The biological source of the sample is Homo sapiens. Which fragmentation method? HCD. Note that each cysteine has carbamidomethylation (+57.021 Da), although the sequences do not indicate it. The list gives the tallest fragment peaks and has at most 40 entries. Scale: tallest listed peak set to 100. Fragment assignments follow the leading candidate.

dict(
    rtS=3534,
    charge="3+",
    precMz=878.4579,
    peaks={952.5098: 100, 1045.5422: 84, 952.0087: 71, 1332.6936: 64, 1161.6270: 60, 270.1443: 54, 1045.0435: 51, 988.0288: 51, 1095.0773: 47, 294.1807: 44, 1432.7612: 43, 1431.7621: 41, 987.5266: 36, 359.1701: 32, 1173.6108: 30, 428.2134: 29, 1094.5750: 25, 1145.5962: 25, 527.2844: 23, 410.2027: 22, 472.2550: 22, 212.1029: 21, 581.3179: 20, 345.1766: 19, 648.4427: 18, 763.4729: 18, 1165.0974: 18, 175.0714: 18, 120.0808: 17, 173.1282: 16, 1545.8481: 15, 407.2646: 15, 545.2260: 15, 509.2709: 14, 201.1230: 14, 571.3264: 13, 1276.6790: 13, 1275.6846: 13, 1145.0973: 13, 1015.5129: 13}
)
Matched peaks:
294.1807 → y2
407.2646 → y3
648.4427 → y5
763.4729 → y6
1161.6270 → y9
581.3179 → y9^2
1332.6936 → y11
1431.7621 → y12
952.0087 → y16^2
987.5266 → y17^2
1045.0435 → y18^2
1094.5750 → y19^2
1145.0973 → y20^2
1173.6108 → y21^2
175.0714 → b2
345.1766 → b4
1165.0974 → y21-17^2
270.1443 → b3-18
428.2134 → b5-18
527.2844 → b6-18
173.1282 → internal SL-28
201.1230 → internal SL
212.1029 → internal PN
359.1701 → internal PNF
472.2550 → internal PNFI
571.3264 → internal PNFIV
120.0808 → immonium F
952.5098 → y16^2+i
988.0288 → y17^2+i
1045.5422 → y18^2+i
1095.0773 → y19^2+i
1145.5962 → y20^2+i
1432.7612 → y12+i
Leading candidate: SSLGTVDAPNFIVGNPWDDKLIFK (secure, 99%)
Modifications: none
Precursor mass error: -0.7 ppm
Explained intensity: 92%
Cleavages seen: 14 of 23
Organism: Homo sapiens
Observed mass: 2632.352 Da
Stretches of unproven order: P9-I12, G14-N15, P16-D18, K20-L21, F23-K24